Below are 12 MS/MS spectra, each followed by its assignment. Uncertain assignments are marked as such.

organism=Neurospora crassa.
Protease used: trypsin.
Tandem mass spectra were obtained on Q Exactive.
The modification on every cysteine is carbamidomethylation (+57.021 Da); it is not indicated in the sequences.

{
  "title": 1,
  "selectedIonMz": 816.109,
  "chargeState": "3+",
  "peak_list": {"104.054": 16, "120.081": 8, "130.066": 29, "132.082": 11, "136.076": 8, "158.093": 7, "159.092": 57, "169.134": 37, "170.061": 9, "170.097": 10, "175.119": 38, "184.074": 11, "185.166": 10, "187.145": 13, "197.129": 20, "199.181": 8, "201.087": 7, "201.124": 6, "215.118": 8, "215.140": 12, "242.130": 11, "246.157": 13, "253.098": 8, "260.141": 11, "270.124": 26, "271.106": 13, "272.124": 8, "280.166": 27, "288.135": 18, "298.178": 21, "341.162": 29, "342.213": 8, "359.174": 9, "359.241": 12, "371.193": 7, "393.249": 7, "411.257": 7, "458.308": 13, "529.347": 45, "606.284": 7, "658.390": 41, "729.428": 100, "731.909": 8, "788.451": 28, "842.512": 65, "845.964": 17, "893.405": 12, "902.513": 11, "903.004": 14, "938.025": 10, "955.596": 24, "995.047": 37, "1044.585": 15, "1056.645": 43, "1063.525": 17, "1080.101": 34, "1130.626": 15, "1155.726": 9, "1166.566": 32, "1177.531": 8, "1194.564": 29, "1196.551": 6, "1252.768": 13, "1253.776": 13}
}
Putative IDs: no reliable match

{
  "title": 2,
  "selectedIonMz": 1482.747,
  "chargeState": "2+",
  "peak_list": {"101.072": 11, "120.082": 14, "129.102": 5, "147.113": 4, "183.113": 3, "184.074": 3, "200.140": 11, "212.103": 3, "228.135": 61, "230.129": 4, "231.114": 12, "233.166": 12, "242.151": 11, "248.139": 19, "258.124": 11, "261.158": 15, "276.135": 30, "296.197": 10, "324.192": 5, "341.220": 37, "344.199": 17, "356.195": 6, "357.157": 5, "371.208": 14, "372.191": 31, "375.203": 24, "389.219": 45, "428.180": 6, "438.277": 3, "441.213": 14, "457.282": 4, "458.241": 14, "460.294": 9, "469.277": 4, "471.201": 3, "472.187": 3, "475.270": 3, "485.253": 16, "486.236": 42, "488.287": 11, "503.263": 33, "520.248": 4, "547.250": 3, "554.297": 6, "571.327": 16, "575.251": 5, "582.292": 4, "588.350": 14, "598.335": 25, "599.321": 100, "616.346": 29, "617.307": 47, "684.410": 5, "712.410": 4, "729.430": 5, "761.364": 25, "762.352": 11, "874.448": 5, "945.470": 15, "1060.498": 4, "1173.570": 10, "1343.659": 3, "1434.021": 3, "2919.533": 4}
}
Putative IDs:
- QFINLIPSEN[+0.9840]FTSQAVLDALGSPMQNK picked at isotope +1 - 50%
- QFINLIPSENFTSQAVLDALGSPMQNK picked at isotope +2 - 25%
- QFINLIPSENFTSQ[+0.9840]AVLDALGSPMQNK picked at isotope +1 - 15%
Marked peaks for the first candidate:
599.321 b5-NH3
228.135 internal-IN
617.307 y5
389.219 b3
486.236 b4-NH3
341.220 internal-INL
503.263 b4
372.191 b3-NH3
276.135 b2
616.346 b5
598.335 b5-H2O
761.364 y7
375.203 internal-FIN
248.139 a2
485.253 b4-H2O
261.158 y2
945.470 y9
120.082 immonium F
371.208 b3-H2O
588.350 a5
242.151 internal-ALG
101.072 a1
258.124 b2-H2O
488.287 internal-FINL
200.140 internal-IN-CO
874.448 y8
729.430 b6
129.102 y1-H2O
357.157 internal-PMQ
520.248 y4
712.410 b6-NH3
147.113 y1
1060.498 y10
471.201 internal-PMQN
475.270 a4

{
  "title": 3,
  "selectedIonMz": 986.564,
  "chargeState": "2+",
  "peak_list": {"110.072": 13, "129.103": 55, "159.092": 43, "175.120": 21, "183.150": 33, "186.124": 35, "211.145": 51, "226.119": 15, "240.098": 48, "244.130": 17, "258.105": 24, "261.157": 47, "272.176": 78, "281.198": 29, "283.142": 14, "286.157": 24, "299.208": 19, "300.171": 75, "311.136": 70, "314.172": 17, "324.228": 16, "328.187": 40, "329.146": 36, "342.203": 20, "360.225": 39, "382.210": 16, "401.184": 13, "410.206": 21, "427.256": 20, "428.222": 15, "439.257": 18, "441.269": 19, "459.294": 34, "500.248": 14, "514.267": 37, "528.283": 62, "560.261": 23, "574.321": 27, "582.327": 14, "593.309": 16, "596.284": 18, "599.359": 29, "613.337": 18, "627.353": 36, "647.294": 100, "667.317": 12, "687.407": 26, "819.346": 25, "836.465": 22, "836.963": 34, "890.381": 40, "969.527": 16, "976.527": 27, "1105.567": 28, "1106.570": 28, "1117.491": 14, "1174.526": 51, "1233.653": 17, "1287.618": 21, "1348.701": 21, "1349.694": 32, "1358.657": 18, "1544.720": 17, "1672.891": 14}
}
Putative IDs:
- GKLPIIDKEGNLVSMISR picked at isotope +2 - 90%
Modifications: none
Calculated monoisotopic mass: 1969.1030 Da
Cleavages seen: 8 of 17
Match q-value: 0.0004
Marked peaks:
186.124 b2
836.963 y15++ 13C
1349.694 y12 13C
281.198 b3-H2O
1105.567 y10
1106.570 y10 13C
574.321 b11-H2O++
976.527 y9
836.465 y15++
1348.701 y12
175.120 y1
299.208 b3
1233.653 y11
593.309 y5

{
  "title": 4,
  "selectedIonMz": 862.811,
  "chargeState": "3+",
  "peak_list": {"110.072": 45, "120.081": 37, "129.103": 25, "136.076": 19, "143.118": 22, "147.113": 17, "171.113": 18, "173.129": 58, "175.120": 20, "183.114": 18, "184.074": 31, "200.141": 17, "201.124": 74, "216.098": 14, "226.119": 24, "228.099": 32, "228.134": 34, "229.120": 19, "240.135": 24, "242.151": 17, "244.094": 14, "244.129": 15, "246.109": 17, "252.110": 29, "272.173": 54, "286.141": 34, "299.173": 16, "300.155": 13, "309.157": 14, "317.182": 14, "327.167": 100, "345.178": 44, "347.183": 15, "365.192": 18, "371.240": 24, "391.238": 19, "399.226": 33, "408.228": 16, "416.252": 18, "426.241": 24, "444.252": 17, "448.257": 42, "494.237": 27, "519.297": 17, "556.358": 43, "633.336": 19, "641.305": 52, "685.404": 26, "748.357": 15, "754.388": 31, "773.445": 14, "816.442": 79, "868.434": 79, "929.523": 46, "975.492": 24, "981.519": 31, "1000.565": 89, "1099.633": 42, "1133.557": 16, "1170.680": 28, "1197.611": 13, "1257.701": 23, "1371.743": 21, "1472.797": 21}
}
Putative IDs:
- VTGSVIGIDLGTTNSAVAIMEGKVPR picked at isotope +1 - 99%
Modifications: none
Calculated monoisotopic mass: 2584.3894 Da
Cleavages seen: 16 of 25
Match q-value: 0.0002
Marked peaks:
327.167 b4-H2O
1000.565 y9
816.442 y7
201.124 b2
173.129 a2
272.173 y2
929.523 y8
345.178 b4
556.358 y5
1099.633 y10
286.141 internal-GID
399.226 internal-IGID
228.099 internal-TGS-H2O
1170.680 y11
685.404 y6
240.135 b3-H2O
226.119 internal-GSV-H2O
426.241 b5-H2O
371.240 y3
1257.701 y12
143.118 internal-IG-CO
1371.743 y13
1472.797 y14
175.120 y1
229.120 internal-ID
183.114 b2-H2O
416.252 a5
171.113 internal-IG
242.151 internal-AVA
246.109 internal-TGS
444.252 b5
244.129 internal-GSV
216.098 internal-TN
317.182 a4

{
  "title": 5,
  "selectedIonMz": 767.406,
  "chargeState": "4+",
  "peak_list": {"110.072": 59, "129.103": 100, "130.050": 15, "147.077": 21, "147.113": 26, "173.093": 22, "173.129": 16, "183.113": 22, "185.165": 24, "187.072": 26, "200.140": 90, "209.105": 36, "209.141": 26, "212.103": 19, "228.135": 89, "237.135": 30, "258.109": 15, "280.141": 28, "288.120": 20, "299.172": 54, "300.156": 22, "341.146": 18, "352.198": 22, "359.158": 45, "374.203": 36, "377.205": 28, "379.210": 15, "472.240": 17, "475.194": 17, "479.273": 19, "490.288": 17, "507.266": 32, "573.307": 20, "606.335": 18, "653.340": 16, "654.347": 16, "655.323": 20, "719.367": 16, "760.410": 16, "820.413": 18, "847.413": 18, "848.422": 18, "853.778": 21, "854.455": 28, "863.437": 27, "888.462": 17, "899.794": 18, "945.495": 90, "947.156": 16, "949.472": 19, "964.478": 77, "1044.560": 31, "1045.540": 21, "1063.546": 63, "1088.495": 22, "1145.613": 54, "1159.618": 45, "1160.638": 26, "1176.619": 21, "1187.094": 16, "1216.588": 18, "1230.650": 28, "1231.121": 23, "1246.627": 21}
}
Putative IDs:
- NLAAHVSPAFRVEEGDKVTVGQCRPLSK picked at isotope +1 - 90%
Modifications: only the fixed ones
Calculated monoisotopic mass: 3064.5876 Da
Cleavages seen: 11 of 27
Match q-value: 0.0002
Marked peaks:
129.103 y1-H2O
200.140 a2
945.495 y8
228.135 b2
110.072 immonium H
1145.613 y10
299.172 b3
507.266 b5
1044.560 y9
280.141 internal-AAH
1230.650 y22++
147.113 y1
352.198 b4-H2O
853.778 y23+++
573.307 y10++
479.273 a5
847.413 b16++
606.335 b6
888.462 y7
760.410 y6
379.210 internal-AAHV

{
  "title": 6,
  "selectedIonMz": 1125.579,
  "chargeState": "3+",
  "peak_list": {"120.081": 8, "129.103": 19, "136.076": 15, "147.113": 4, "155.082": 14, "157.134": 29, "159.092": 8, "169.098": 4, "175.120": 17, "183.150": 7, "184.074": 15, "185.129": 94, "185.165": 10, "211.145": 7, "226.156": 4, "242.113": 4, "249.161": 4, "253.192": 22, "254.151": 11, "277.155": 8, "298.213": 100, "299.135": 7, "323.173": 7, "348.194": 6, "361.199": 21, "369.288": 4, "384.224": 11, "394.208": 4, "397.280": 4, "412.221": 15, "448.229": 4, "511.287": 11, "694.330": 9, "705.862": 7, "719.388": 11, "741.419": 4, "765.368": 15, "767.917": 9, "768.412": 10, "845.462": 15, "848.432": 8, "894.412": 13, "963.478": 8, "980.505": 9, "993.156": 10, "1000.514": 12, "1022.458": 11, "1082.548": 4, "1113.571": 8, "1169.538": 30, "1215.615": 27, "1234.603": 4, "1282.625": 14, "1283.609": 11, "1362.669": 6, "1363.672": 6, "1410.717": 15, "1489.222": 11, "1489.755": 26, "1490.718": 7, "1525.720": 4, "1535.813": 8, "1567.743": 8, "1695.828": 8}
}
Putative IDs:
- ALIVPGSGLVKDQ[+0.9840]AEAEGLDKIFQEAGFEWR - 75%
- ALIVPGSGLVKDQAEAEGLDKIFQEAGFEWR picked at isotope +1 - 10%
Marked peaks for the first candidate:
298.213 b3
185.129 b2
1169.538 y9
157.134 a2
361.199 y2
175.120 y1
412.221 internal-PGSGL
765.368 y6
1410.717 y11
1282.625 y10
155.082 internal-PG
894.412 y7
1022.458 y8
254.151 internal-VPG
511.287 internal-PGSGLV
694.330 y5
120.081 immonium F
159.092 immonium W
848.432 y14++
705.862 y11++
299.135 internal-PGSG
1234.603 y21++
397.280 b4
242.113 internal-PGS
369.288 a4

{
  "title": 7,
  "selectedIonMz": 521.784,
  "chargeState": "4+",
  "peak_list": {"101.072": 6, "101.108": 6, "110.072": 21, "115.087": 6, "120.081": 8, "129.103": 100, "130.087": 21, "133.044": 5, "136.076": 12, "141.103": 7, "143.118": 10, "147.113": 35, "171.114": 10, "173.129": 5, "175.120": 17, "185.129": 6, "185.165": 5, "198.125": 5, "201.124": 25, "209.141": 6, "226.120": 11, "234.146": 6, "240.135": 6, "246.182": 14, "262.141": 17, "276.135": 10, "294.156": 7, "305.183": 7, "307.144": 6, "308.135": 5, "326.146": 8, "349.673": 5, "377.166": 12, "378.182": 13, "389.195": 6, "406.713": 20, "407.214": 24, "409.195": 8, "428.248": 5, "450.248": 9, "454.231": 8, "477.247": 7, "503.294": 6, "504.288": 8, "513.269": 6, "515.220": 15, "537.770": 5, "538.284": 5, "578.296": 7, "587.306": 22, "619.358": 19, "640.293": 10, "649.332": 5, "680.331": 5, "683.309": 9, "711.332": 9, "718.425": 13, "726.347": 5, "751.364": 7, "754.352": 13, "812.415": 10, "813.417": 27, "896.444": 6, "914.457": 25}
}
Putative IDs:
- KIIAETGAGQHGVATATVCAK picked at isotope +1 - 90%
Modifications: only the fixed ones
Calculated monoisotopic mass: 2082.0892 Da
Cleavages seen: 5 of 20
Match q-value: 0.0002
Marked peaks:
129.103 y1-H2O
147.113 y1
201.124 y2-NH3
110.072 immonium H
130.087 y1-NH3
378.182 y3
477.247 y4
578.296 y5
101.108 a1
101.072 immonium Q
649.332 y6
133.044 immonium C(cam)

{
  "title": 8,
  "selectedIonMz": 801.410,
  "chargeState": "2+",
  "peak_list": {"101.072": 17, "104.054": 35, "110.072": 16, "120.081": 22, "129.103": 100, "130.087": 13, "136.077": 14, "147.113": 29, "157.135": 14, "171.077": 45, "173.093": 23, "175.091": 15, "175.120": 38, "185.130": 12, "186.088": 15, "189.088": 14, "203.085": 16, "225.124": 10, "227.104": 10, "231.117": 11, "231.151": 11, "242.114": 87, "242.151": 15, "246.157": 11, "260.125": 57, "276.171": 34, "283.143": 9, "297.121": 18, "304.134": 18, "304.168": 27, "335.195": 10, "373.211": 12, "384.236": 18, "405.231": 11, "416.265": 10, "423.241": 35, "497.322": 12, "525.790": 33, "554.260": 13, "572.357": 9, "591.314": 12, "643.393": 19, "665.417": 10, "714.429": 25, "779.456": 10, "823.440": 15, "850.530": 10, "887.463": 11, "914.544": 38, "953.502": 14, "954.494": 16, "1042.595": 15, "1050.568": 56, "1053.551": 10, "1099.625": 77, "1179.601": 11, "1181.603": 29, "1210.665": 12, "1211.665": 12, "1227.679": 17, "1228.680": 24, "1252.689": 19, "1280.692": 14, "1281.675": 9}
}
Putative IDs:
- LNRLPAGGVGDMVMAT - 85%
Modifications: none
Calculated monoisotopic mass: 1600.8065 Da
Cleavages seen: 7 of 15
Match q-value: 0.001
Marked peaks:
1050.568 b11
104.054 immonium M
525.790 b11++
1181.603 b12
173.093 y2-H2O
1252.689 a13
304.134 y3-H2O
384.236 b3
1280.692 b13
497.322 b4
591.314 b12++
665.417 b6
779.456 b8

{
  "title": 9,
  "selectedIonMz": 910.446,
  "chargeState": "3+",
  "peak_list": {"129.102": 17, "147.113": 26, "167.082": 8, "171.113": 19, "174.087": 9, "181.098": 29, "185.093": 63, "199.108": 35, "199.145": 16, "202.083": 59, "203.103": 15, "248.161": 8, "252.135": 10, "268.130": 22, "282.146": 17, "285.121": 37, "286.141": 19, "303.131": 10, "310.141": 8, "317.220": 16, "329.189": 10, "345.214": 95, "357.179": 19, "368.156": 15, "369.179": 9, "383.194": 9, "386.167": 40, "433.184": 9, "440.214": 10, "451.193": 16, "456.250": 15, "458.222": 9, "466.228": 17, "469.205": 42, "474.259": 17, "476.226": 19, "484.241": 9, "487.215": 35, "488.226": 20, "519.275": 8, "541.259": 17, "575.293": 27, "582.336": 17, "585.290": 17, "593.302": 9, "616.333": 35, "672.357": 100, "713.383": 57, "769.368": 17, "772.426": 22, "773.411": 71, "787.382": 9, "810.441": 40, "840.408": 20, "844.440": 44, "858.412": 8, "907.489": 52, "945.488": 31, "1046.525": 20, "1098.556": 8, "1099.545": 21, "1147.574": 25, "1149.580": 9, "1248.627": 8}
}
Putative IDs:
- NSTTTPTTTTTTTATTTTTATPTEPTK - 99%
Modifications: none
Calculated monoisotopic mass: 2728.3138 Da
Cleavages seen: 13 of 26
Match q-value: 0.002
Marked peaks:
672.357 y6
345.214 y3
773.411 y7
185.093 internal-TT-H2O
202.083 b2
844.440 y8
386.167 b4-H2O
285.121 b3-H2O
199.108 internal-TP
487.215 b5-H2O
945.488 y9
181.098 internal-TP-H2O
147.113 y1
1147.574 y11
1046.525 y10
171.113 internal-TP-CO
474.259 y4
129.102 y1-H2O
456.250 y4-H2O
203.103 internal-TT
303.131 b3
174.087 a2
1248.627 y12
248.161 y2

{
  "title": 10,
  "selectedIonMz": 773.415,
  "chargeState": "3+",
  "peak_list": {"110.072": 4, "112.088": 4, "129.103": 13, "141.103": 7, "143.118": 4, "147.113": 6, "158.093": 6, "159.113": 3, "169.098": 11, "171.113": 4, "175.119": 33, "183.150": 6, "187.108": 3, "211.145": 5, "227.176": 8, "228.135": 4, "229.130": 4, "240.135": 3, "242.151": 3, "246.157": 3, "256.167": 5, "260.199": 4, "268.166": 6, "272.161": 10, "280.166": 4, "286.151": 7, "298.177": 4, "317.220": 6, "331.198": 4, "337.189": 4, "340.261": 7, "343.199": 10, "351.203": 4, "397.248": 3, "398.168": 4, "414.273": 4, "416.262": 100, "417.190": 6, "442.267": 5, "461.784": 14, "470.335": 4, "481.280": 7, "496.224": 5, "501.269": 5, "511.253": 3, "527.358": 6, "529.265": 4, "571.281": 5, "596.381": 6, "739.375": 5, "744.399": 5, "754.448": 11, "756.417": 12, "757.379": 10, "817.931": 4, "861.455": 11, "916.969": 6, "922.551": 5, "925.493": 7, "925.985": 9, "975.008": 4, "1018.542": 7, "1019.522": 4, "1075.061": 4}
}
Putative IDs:
- APLSVQSQNQQVDAGPRPVIGR picked at isotope +1 - 90%
Modifications: none
Calculated monoisotopic mass: 2316.2298 Da
Cleavages seen: 8 of 21
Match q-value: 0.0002
Marked peaks:
175.119 y1
461.784 y9++
169.098 b2
861.455 y16++
925.493 y17++
141.103 a2
1018.542 y19++
916.969 y17-NH3++
158.093 y1-NH3
922.551 y9
817.931 y15++
298.177 internal-PLS
112.088 immonium R-NH3
1075.061 y20++
280.166 internal-PLS-H2O
351.203 b4-H2O
975.008 y18++

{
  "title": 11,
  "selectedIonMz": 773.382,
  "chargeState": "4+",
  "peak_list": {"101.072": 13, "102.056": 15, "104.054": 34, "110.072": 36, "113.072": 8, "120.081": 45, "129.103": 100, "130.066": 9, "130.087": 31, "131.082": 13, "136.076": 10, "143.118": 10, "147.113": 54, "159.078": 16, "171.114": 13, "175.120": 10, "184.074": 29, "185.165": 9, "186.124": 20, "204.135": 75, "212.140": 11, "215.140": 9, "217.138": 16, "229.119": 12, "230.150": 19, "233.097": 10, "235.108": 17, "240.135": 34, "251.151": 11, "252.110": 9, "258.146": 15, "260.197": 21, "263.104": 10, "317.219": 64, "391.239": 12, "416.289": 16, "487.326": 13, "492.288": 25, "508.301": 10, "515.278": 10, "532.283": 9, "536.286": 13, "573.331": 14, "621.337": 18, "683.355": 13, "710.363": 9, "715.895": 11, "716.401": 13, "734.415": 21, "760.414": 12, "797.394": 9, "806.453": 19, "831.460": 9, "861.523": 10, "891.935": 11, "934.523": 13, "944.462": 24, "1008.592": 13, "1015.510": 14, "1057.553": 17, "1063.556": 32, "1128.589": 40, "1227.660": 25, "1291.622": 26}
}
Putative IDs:
- GTVLLHNAQEMLDFTKGEENQLETMIK picked at isotope +1 - 99%
Modifications: none
Calculated monoisotopic mass: 3088.5209 Da
Cleavages seen: 14 of 26
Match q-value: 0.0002
Marked peaks:
129.103 y1-H2O
147.113 y1
120.081 immonium F
110.072 immonium H
104.054 immonium M
240.135 b3-H2O
1063.556 b10
130.087 y1-NH3
1291.622 y11
492.288 y4
260.197 y2
734.415 y6
186.124 internal-KG
806.453 b8
230.150 a3
621.337 y5
235.108 internal-DF-CO
159.078 b2
102.056 immonium E
258.146 b3
131.082 a2
716.401 y6-H2O
934.523 b9
101.072 immonium Q
391.239 y3
229.119 internal-LD
251.151 internal-LH
891.935 y15++
263.104 internal-DF
233.097 internal-TM
710.363 y12++
252.110 internal-HN
532.283 b10++

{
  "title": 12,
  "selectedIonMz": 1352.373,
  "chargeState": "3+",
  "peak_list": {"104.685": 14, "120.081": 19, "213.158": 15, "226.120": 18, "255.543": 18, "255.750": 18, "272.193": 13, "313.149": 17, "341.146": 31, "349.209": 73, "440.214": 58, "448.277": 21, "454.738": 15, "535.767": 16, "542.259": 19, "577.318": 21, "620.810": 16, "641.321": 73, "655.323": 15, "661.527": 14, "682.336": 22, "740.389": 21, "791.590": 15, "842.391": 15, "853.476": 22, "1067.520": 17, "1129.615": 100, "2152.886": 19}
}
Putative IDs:
- GFTEQIYDIFQLLPQSTQVVLLSATMPQDVLEVTTK picked at isotope +2 - 40%
- GFTEQIYDIFQLLPQSTQ[+0.9840]VVLLSATMPQDVLEVTTK picked at isotope +1 - 5%
- GFTEQIYDIFQ[+0.9840]LLPQSTQVVLLSATMPQDVLEVTTK picked at isotope +1 - 5%
- GFTEQIYDIFQLLPQ[+0.9840]STQVVLLSATMPQDVLEVTTK picked at isotope +1 - 5%
Marked peaks for the first candidate:
1129.615 y10
349.209 y3
440.214 internal-PQDV
341.146 internal-PQD
577.318 y5
448.277 y4
120.081 immonium F
542.259 internal-PQSTQ
313.149 internal-PQS
1067.520 b9